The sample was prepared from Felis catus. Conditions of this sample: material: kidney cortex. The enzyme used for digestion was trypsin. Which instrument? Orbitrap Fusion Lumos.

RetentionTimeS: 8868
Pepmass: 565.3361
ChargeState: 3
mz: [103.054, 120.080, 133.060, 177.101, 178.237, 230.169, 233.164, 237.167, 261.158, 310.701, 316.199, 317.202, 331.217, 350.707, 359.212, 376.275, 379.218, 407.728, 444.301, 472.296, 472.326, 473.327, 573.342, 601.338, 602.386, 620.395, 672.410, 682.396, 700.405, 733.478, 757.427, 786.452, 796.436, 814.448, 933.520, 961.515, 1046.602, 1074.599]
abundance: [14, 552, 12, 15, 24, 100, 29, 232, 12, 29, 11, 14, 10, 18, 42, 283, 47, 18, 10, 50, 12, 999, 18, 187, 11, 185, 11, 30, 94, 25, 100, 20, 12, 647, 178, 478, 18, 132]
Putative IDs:
  (+229.16)-EIEVGGFLFPK(+229.16): confident
Mods: a TMT 6/10/11-plex tag on the N-terminus and a TMT 6/10/11-plex tag on K11; Chemical formula: C76[13C]8H130N14[15N]2O20; Calculated monoisotopic mass: 1692.9856 Da; Precursor mass error: +0.5 ppm; Share of listed intensity explained: 96%; Cleavages seen: 10 of 10; Taxon: Felis catus; Neutral mass: 1692.986 Da
Peaks accounted for:
F immonium: 120.08
cleaved tag: 230.17
internal FL-CO: 233.16
y2++: 237.17
internal FL: 261.16
y3++: 310.70
a1: 331.22
b1: 359.21
y1: 376.28
a2: 444.30
b2: 472.30
y2: 473.33
a3: 573.34
b3: 601.34
y3-H2O: 602.39
y3: 620.40
a4: 672.41
b4-H2O: 682.40
b4: 700.41
y4: 733.48
b5: 757.43
a6: 786.45
b6-H2O: 796.44
b6: 814.45
a7: 933.52
b7: 961.52
a8: 1046.60
b8: 1074.60